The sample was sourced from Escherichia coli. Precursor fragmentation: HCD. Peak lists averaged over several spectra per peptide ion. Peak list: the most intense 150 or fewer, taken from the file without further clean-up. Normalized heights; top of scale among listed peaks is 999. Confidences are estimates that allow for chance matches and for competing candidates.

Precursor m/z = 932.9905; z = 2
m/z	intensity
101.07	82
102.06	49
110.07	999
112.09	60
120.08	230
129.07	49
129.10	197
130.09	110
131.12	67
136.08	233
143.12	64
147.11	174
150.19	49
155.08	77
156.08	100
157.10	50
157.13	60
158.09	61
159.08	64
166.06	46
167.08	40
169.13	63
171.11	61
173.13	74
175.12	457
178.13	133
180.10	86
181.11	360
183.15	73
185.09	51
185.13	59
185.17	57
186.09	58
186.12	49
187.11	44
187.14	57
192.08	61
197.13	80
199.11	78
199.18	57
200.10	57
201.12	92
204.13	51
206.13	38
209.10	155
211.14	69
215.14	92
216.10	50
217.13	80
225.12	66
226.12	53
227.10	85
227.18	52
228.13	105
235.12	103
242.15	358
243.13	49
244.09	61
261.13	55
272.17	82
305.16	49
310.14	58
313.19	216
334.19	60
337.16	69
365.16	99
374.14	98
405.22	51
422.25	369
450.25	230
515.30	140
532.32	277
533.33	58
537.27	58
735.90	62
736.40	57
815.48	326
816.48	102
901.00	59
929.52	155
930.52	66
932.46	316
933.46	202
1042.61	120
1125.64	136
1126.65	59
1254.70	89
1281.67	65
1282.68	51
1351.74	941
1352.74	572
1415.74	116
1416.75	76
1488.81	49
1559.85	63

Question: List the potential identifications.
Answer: LQAHPEM[Oxidation]LNPSVPLFR 99%

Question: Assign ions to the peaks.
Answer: 175.12 (y1 +R), 532.32 (y4 +PLF), 815.48 (y7 +PSV), 929.52 (y8 +N), 1042.61 (y9 +L), 1415.74 (y12 +PEM[Oxidation]), 242.15 (b2 +LQ), 313.19 (b3 +A), 450.25 (b4 +H), 158.09 (y1-NH3), 305.16 (y2-NH3), 515.30 (y4-NH3), 1125.64 (y10-CH4SO), 1254.70 (y11-CH4SO), 1351.74 (y12-CH4SO), 1488.81 (y13-CH4SO), 1559.85 (y14-CH4SO), 225.12 (b2-NH3), 422.25 (a4), 901.00 (parent-CH4SO^2+), 337.16 (internal-QAH), 374.14 (internal-PEM[Oxidation]), 101.07 (immonium Q), 102.06 (immonium E), 110.07 (immonium H), 112.09 (immonium R-NH3), 120.08 (immonium F), 533.33 (y4 isotope), 816.48 (y7 isotope), 930.52 (y8 isotope), 1126.65 (y10-CH4SO isotope), 1352.74 (y12-CH4SO isotope), 1416.75 (y12 isotope)